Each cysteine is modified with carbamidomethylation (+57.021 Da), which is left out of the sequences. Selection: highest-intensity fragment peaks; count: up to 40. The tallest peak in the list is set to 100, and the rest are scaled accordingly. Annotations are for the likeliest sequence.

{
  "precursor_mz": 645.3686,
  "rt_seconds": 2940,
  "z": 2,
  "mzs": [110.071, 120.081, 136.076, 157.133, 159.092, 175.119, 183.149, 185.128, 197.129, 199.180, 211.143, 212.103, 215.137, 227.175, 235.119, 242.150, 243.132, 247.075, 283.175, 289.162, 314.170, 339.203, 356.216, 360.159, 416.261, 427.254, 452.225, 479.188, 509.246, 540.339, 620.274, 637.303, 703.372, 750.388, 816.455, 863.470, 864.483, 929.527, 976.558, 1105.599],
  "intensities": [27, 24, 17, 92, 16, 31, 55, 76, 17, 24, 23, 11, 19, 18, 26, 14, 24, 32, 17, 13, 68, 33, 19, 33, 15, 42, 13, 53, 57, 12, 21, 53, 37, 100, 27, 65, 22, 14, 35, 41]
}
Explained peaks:
- y1 +R, 175.119
- y3 +GG, 289.162
- y4 +Y, 452.225
- y5 +G, 509.246
- y6 +Q, 637.303
- y7 +L, 750.388
- y8 +L, 863.470
- y9 +L, 976.558
- y10 +E, 1105.599
- b2 +AI, 185.128
- b3 +E, 314.170
- b4 +L, 427.254
- b5 +L, 540.339
- y6-NH3, 620.274
- a2, 157.133
- internal LL-CO, 199.180
- internal IE-CO, 215.137
- internal LL, 227.175
- internal LQ, 242.150
- internal IE, 243.132
- internal IEL, 356.216
- imm(Y), 136.076
Peptide: AIELLLQGYGGR
Estimated probability: 0.99
Molecular formula: C58H96N16O17
Theoretical neutral mass: 1288.7139 Da
Intensity explained: 64%
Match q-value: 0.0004
Specificity: one end was not made by the enzyme

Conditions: The digest was prepared with trypsin. Recorded with HCD fragmentation (instrument: Q Exactive).